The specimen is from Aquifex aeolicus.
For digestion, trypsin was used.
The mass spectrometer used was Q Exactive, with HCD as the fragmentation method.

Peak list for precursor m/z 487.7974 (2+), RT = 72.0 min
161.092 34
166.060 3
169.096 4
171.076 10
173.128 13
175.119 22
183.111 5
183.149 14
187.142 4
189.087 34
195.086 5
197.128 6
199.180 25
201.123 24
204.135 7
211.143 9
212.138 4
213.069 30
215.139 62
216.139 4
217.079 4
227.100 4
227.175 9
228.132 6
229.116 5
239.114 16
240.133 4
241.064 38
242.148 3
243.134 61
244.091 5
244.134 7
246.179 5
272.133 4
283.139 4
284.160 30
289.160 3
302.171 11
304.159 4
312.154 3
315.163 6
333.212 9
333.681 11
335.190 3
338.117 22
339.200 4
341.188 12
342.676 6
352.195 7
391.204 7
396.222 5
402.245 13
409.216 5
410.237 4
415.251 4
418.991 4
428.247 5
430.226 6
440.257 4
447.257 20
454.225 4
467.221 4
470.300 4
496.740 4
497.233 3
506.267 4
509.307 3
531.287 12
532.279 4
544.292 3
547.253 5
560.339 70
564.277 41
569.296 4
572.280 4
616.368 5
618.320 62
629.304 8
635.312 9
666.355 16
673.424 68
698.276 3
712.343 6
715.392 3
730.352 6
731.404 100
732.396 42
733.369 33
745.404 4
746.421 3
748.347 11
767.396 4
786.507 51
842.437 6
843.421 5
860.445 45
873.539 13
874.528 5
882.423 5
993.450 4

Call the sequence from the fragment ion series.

Precursor at m/z 487.7974 and 2+, hence neutral mass 973.580 Da.

y series, C-terminal end first, starting from the mass of water plus a proton (19.018):
y2 246.179: +227.161 = a gap that fits K + V (order open)
y3 333.212: +87.033 = S
y4 447.257: +114.045 = N
y5 560.339: +113.082 = L/I
y6 673.424: +113.085 = L/I
y7 786.507: +113.083 = L/I
y8 873.539: +87.032 = S
The whole peptide (MH+) lies 101.05 above the last y ion, matching T

b-ion series, N-terminus onward, starting at 1.007 (a proton):
b2 189.087: +188.080 = a gap that fits G + M, or S + T (order open)
b3 302.171: +113.084 = L/I
b4 415.251: +113.080 = L/I

So far the sequence reads TSLLLNS[227.161 Da], with masses in place of the unread parts. Read L as L or I.

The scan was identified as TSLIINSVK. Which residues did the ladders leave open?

227.161 Da is VK, whose residues add up to 227.163.
The whole peptide comes to 973.581 Da, against 973.580 measured.

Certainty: 99%
Marked peaks: 161.092 (a2); 171.076 (b2-H2O); 189.087 (b2); 246.179 (y2); 284.160 (b3-H2O); 302.171 (b3); 315.163 (int INS); 333.212 (y3); 415.251 (b4); 428.247 (int IINS); 430.226 (y4-NH3); 447.257 (y4); 560.339 (y5); 673.424 (y6); 786.507 (y7); 873.539 (y8)
Probably mixed in: IEISELNR, charge 2, m/z 487.27; its peaks: 175.119 (y1); 243.134 (b2); 289.160 (y2); 402.245 (y3); 531.287 (y4); 618.320 (y5); 731.404 (y6); 860.445 (y7)